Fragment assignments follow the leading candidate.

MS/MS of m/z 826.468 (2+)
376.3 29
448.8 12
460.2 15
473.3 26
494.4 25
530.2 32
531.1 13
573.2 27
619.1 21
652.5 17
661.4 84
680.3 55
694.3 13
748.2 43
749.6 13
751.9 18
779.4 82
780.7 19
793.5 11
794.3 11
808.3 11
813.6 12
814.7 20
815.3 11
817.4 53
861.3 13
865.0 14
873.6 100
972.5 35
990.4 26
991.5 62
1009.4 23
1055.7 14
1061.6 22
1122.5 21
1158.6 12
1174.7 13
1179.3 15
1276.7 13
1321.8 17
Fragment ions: 376.3 (y1), 494.4 (b2), 652.5 (a3 or y8-18^2), 661.4 (y3), 680.3 (b3), 779.4 (b4), 817.4 (precursor-18^2), 873.6 (y5), 972.5 (y6), 991.5 (b6), 1158.6 (y7), 1276.7 (b8), 1321.8 (y8)
Match: (tmt)-TYWVPDWVK(tmt)
Estimated confidence: 99%
Modifications: a TMT 6/10/11-plex tag on the N-terminus and a TMT 6/10/11-plex tag on K9; Chemical formula: C76[13C]8H120N14[15N]2O18; Calculated mass: 1650.9176 Da; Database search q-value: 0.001; Peptide ends: one end was not made by the enzyme

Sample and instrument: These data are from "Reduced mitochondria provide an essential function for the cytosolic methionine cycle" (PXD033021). Sample species: Paratrimastix pyriformis. Experimental condition: material: cells; tmt channels: differential centrifugation subcellular fractions (LOPIT). The enzyme used for digestion was trypsin. Tandem mass spectra were obtained on Orbitrap Fusion by means of CID fragmentation. MS2 resolution: low (0.5 m/z tolerance).